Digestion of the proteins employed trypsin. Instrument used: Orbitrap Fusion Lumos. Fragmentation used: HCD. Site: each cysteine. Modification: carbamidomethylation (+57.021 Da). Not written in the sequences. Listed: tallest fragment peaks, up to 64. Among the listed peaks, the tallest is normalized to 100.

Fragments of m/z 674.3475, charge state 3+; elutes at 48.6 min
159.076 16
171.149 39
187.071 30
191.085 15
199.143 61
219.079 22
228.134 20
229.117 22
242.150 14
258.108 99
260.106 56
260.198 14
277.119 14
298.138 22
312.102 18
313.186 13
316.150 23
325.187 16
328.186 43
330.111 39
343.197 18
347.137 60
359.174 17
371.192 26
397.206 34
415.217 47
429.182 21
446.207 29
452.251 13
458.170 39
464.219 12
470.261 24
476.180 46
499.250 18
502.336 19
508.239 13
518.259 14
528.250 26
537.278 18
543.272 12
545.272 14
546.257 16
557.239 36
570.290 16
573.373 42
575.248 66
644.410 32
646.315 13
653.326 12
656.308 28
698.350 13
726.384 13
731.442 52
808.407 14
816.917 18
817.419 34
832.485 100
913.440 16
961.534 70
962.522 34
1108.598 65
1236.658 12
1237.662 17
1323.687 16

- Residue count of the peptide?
  The peptide is 19 residues long.

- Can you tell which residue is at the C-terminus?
  Residue: lysine (K).

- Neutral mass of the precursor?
  A neutral mass of 2020.021 Da follows from (m/z − 1.00728) × 3.

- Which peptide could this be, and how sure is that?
  ADALQAGASQFETSAAK[GG]LK
Assignment confidence: very high
Also possible: none found

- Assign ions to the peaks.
  y2 at 260.198, y3 at 502.336, y4 at 573.373, y5 at 644.410, y6 at 731.442, y7 at 832.485, y8 at 961.534, y9 at 1108.598, y10 at 1236.658, y11 at 1323.687, y13^2 at 726.384, b2 at 187.071, b3 at 258.108, b4 at 371.192, b5 at 499.250, b6 at 570.290, b8 at 698.350, b10 at 913.440, y15-18^2 at 816.917, y15-17^2 at 817.419, a2 at 159.076, a4 at 343.197, int(ALQ) at 313.186, y10 iso1 at 1237.662

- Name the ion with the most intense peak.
  Ion y7 is the peak at m/z 832.485: the last 7 residues (TSAAKLK), charge 1+.

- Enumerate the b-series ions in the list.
  b2, b3, b4, b5, b6, b8 and b10.

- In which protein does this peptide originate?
  Vesicle-associated membrane protein 2 (Vamp2, P63044), residues 67 to 85 (other genes whose proteins hold it: 1).